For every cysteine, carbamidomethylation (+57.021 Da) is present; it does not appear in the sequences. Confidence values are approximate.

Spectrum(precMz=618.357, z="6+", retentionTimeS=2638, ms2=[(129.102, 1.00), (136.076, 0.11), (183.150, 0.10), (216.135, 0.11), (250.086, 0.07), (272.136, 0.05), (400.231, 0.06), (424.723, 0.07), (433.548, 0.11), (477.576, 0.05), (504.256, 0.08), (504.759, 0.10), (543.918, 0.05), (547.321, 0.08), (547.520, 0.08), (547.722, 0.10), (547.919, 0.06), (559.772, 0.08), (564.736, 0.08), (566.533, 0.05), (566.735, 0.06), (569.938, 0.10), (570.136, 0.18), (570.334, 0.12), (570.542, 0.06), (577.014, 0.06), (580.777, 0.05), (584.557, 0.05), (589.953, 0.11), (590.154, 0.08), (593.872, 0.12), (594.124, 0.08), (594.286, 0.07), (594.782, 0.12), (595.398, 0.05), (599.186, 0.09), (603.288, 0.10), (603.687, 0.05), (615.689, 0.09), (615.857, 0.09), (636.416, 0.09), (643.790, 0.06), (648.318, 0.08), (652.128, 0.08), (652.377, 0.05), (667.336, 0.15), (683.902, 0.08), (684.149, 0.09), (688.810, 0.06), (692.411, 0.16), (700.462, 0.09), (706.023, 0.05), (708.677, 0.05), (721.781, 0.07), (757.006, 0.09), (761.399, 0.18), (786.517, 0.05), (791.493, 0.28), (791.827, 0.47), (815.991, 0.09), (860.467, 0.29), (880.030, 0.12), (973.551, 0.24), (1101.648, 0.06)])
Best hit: DRKQQGYGGQSKPIFKKKAKTTKKIVLRLECA
Posterior probability: 90%
Not ruled out: none found
Modified residues: only the fixed ones; Explained intensity: 37%; Bonds covered: 15 of 31; Source protein: 60S ribosomal protein L44 (LOC113497181, A0A7E5VVU2); Location: 42-73; Species: Trichoplusia ni
Peak assignments: immonium Y at 136.08; y2 at 250.09; b2 at 272.14; b3 at 400.23; b13³⁺ at 477.58; b10²⁺ at 559.77; b11-H2O²⁺ at 594.29; y31⁶⁺ at 599.19; b11²⁺ at 603.29; y5 at 648.32; b12²⁺ at 667.34; y6 at 761.40; y20³⁺ at 791.49; y20³⁺ 13C at 791.83; y14²⁺ at 815.99; y7 at 860.47; y15²⁺ at 880.03; y8 at 973.55; y9 at 1101.65

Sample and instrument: organism=Trichoplusia ni. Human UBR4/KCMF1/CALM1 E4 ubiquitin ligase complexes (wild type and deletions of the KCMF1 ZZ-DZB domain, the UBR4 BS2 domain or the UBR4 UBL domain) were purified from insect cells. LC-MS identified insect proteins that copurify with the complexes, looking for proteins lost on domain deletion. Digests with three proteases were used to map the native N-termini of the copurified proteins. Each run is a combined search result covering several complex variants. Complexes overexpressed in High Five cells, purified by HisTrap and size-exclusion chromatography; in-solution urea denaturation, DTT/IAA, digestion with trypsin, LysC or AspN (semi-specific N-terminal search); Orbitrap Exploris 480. The sample: strain: High Five cells; material: purified recombinant human UBR4/KCMF1/CALM1 complex with copurified insect proteins; extract: HisTrap affinity and size-exclusion purification. Proteolytic enzyme: Asp-N. Mass spectrometer: Orbitrap Exploris 480. Fragmentation method: HCD.